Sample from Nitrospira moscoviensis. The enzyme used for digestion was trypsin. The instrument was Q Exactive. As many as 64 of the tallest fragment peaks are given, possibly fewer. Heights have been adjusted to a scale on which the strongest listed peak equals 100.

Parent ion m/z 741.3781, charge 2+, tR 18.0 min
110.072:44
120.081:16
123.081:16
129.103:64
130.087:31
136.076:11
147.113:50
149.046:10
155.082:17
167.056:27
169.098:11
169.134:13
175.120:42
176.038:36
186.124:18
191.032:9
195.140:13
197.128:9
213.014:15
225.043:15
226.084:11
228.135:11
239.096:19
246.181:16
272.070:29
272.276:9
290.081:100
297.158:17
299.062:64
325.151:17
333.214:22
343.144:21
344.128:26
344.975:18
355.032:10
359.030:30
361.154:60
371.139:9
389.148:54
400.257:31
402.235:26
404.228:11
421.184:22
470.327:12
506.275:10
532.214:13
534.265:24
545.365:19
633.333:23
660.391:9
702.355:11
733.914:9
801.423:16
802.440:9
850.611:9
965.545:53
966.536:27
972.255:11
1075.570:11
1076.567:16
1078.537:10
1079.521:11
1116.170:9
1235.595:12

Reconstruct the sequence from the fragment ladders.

Precursor neutral mass is 1480.742 Da (m/z 741.3781, charge state 2+).

y fragments, read from the C-terminus, starting with one water and one proton (19.018):
y1 147.113: +128.095 = K
y2 246.181: +99.068 = V
y3 333.214: +87.033 = S
y5 545.365: +212.151 = a gap, perhaps L/I + V
y6 660.391: +115.026 = D
y? 965.545: +305.154 = an unread stretch
Taking the last y ion from MH+ leaves 516.20 = an unread stretch

b ions in order from the N-terminus, measured from a proton (1.007):
b1 176.038: +175.031 = M(+15.99) with the terminal +27.99
b2 290.081: +114.043 = N
b3 389.148: +99.067 = V

From b 389.148, y 965.545 and the neutral mass: 128.06 = Q

Result: [Formyl]-M[Oxidation]NVQ{305.154}D{212.151}SVK, incomplete where a mass is shown.

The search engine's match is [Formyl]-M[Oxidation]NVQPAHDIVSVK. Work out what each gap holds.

The gap of 305.154 is PAH, calculated 305.149.
The gap of 212.151 is IV, calculated 212.152.
Whole peptide: calculated 1480.734 Da, measured 1480.742.

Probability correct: 0.90
Annotation: 110.072 [immonium H], 129.103 [y1-H2O], 130.087 [y1-NH3], 147.113 [y1], 176.038 [b1], 226.084 [b2-CH4SO], 246.181 [y2], 272.070 [b2-H2O], 290.081 [b2], 297.158 [int(QPA)], 325.151 [b3-CH4SO], 333.214 [y3], 361.154 [a3], 371.139 [b3-H2O], 389.148 [b3], 421.184 [int(PAHD)], 534.265 [int(PAHDI)], 545.365 [y5], 633.333 [int(PAHDIV)], 660.391 [y6], 965.545 [y9], 1076.567 [y10-NH3]